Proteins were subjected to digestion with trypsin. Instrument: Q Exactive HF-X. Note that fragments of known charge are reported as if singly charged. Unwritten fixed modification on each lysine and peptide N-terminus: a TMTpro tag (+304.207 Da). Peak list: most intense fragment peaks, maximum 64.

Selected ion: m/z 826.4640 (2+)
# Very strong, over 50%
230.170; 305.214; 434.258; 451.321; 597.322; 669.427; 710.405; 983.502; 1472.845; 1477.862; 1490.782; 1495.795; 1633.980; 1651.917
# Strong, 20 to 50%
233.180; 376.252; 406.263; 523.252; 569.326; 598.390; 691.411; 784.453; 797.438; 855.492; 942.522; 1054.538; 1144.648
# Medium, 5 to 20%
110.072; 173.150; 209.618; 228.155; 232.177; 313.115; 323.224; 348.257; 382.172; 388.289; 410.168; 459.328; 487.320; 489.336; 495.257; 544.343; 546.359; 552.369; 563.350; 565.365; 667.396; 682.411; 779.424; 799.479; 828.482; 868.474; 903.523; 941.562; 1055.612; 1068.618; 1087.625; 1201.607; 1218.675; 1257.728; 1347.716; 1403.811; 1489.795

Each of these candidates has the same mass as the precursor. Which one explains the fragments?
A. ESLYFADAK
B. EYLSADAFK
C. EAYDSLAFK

(B)
b and y ions that find a matching peak: 6 for A, 16 for B and 8 for C.

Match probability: 0.99
Fragment annotation:
ion	m/z
b6	983.502
b1	434.258
y1	451.321
b2	597.322
y3	669.427
parent	1651.917
b3	710.405
whole tag	305.214
y2	598.390
b4	797.438
b7	1054.538
y6	942.522
y4	784.453
a1	406.263
a2	569.326
y5	855.492
b5	868.474
b8	1201.607
a3	682.411
y8	1218.675
y7	1055.612
b4-H2O	779.424